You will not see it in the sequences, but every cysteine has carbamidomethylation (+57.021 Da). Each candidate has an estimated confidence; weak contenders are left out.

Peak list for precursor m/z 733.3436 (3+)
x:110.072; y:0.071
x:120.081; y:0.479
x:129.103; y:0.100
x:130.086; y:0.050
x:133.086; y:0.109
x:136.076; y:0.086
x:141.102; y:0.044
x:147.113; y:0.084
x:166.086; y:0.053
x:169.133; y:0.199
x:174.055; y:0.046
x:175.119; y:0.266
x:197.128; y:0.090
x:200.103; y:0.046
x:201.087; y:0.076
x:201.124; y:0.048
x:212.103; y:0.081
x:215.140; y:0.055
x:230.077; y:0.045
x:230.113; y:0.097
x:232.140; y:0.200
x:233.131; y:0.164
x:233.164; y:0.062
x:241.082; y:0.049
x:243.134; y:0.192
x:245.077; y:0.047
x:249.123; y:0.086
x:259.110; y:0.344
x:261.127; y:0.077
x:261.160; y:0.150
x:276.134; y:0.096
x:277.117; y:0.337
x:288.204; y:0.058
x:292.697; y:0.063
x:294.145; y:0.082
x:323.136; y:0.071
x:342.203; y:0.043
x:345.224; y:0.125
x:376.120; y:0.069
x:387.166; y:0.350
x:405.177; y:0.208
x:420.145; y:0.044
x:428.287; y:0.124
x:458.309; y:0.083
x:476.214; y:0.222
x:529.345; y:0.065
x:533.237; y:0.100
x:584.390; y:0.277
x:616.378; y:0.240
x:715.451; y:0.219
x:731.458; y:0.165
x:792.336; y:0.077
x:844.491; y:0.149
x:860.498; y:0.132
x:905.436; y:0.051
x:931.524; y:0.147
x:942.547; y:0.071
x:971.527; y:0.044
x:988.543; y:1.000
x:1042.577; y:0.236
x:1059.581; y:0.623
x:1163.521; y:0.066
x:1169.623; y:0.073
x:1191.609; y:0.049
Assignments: 175.119 (y1 +R), 584.390 (y5), 292.697 (y5²⁺), 731.458 (y6 +F), 860.498 (y7 +E), 1191.609 (y10 +MAE), 261.127 (b2 +M(ox)L), 971.527 (y8-H2O), 1042.577 (y9-H2O), 197.128 (b2-CH4SO), 233.131 (a2), 376.120 (int. EDM), 120.081 (imm(F))
Best candidate: M(ox)LEDMLEEMAEEFPALKR (prob. 80%); else MLEDM(ox)LEEMAEEFPALKR (prob. 5%); else anything else (prob. 15%)
Precursor neutral mass: 2197.009 Da

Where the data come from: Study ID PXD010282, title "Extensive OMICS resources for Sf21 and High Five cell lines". Organisms in this study: Spodoptera frugiperda and Trichoplusia ni. Sample conditions: strain: Sf21; material: cells; extract: tryptic peptides, high pH reversed-phase prefractionated; method: MaxQuant Andromeda peak list, HCD FTMS. The protease used was trypsin. Multiply charged fragments may be listed at their singly charged m/z, since the data were charge-deconvoluted.